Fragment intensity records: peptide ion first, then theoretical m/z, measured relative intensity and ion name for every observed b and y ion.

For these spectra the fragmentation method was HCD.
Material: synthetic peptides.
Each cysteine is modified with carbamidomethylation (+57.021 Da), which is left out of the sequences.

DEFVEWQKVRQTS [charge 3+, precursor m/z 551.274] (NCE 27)
1032.558 | 2% (y8);
846.479 | 3% (y7);
773.886 | 2% (b12++);
768.894 | 2% (y12++);
718.421 | 5% (y6);
704.373 | 100% (y11++);
630.838 | 38% (y10++);
590.326 | 4% (y5);
581.304 | 29% (y9++);
516.783 | 12% (y8++);
423.743 | 1% (y7++);
392.145 | 6% (b3);
359.714 | 1% (y6++);
245.077 | 34% (b2);
207.098 | 1% (y2);
106.050 | 3% (y1)

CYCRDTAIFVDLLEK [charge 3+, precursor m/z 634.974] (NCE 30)
1401.593 | 1% (b11);
1187.497 | 6% (b9);
1047.609 | 5% (y9);
1040.429 | 37% (b8);
976.571 | 21% (y8);
927.345 | 99% (b7);
871.943 | 5% (y14++);
863.487 | 100% (y7);
856.308 | 11% (b6);
790.411 | 19% (y13++);
755.260 | 6% (b5);
716.419 | 61% (y6);
710.396 | 2% (y12++);
701.300 | 2% (b11++);
640.233 | 1% (b4);
617.350 | 48% (y5);
594.252 | 3% (b9++);
520.718 | 6% (b8++);
502.324 | 18% (y4);
488.789 | 1% (y8++);
464.176 | 26% (b7++);
432.247 | 9% (y7++);
428.657 | 28% (b6++);
389.239 | 15% (y3);
378.134 | 8% (b5++);
358.713 | 1% (y6++);
324.101 | 4% (b2);
276.155 | 13% (y2);
147.113 | 8% (y1)

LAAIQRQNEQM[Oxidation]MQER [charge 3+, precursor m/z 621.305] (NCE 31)
1024.553 | 2% (b9);
967.397 | 2% (y7);
874.912 | 49% (y14++);
839.393 | 100% (y13++);
838.355 | 7% (y6);
803.875 | 28% (y12++);
747.333 | 41% (y11++);
710.296 | 8% (y5);
683.304 | 10% (y10++);
653.409 | 1% (b6);
563.261 | 10% (y4);
432.220 | 5% (y3);
304.162 | 2% (y2);
256.166 | 28% (b3);
185.128 | 47% (b2);
175.119 | 13% (y1)

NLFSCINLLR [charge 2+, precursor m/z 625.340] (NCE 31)
1135.629 | 1% (y9);
1022.545 | 100% (y8);
875.477 | 72% (y7);
788.445 | 27% (y6);
735.349 | 1% (b6);
628.414 | 19% (y5);
622.265 | 1% (b5);
568.318 | 1% (y9++);
515.330 | 20% (y4);
511.776 | 2% (y8++);
462.235 | 2% (b4);
438.242 | 1% (y7++);
401.287 | 4% (y3);
394.726 | 3% (y6++);
375.203 | 20% (b3);
288.203 | 6% (y2);
228.134 | 28% (b2);
175.119 | 9% (y1)

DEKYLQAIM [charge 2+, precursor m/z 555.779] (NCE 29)
961.499 | 17% (b8);
866.480 | 4% (y7);
848.415 | 100% (b7);
777.378 | 20% (b6);
738.385 | 1% (y6);
649.319 | 12% (b5);
536.235 | 6% (b4);
462.238 | 3% (y4);
424.711 | 32% (b7++);
389.193 | 29% (b6++);
373.172 | 4% (b3);
334.180 | 2% (y3);
263.142 | 23% (y2);
245.077 | 7% (b2);
150.058 | 57% (y1)

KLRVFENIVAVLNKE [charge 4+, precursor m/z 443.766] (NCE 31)
1170.699 | 1% (b10);
1000.594 | 4% (b8);
887.510 | 30% (b7);
773.467 | 7% (b6);
772.456 | 1% (y7);
673.388 | 36% (y6);
644.424 | 2% (b5);
638.351 | 1% (y11++);
602.351 | 15% (y5);
585.853 | 6% (b10++);
550.335 | 13% (b9++);
503.282 | 34% (y4);
500.801 | 76% (b8++);
497.356 | 1% (b4);
444.259 | 100% (b7++);
443.274 | 1% (y8++);
398.287 | 2% (b3);
390.198 | 24% (y3);
387.237 | 7% (b6++);
337.198 | 1% (y6++);
322.716 | 2% (b5++);
301.679 | 3% (y5++);
276.155 | 22% (y2);
252.145 | 2% (y4++);
148.060 | 1% (y1)